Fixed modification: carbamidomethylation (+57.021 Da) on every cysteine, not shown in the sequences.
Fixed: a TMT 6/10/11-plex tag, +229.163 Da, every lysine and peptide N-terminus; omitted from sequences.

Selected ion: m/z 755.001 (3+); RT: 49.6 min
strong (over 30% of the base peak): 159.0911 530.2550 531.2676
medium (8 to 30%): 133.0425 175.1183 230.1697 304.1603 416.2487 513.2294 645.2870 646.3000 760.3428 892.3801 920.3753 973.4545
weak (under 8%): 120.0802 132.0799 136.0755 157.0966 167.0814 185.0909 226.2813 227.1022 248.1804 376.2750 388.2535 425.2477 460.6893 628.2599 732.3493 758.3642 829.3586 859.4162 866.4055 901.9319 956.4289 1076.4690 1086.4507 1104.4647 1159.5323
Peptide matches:
- WN[+0.9840]DNCPSWNTIDPEER	99%
Chemical formula: C94[13C]4H140N25[15N]O34S; Calculated mass: 2261.9851 Da; Share of listed intensity explained: 81%; Cleavages seen: 12 of 15; From protein: Calpain-2 catalytic subunit (CAPN2, P17655); Residues: 297-312; Taxon: Homo sapiens; Precursor neutral mass: 2261.981 Da
Assigned peaks: 133.0425 imm. C(cam), 157.0966 internal-PS-CO, 159.0911 imm. W, 167.0814 internal-PS-H2O, 175.1183 y1, 185.0909 internal-PS, 227.1022 internal-PE, 230.1697 cleaved tag, 304.1603 y2, 388.2535 a1, 416.2487 b1, 513.2294 y4-NH3, 530.2550 y4, 628.2599 y5-NH3, 645.2870 y5, 646.3000 b3, 732.3493 a4, 758.3642 y6, 760.3428 b4, 859.4162 y7, 892.3801 a5, 920.3753 b5, 956.4289 y8-NH3, 973.4545 y8, 1076.4690 a7, 1086.4507 b7-H2O, 1104.4647 b7, 1159.5323 y9

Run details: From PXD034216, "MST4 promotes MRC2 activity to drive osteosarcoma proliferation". The sample derives from Homo sapiens. Sample details: strain: SaOS-2; material: osteosarcoma cells; tmt mix: MST4 overexpression and empty vector control, three replicates each. Enzyme used for proteolysis: trypsin. Note that the data were acquired on Orbitrap Fusion with HCD fragmentation.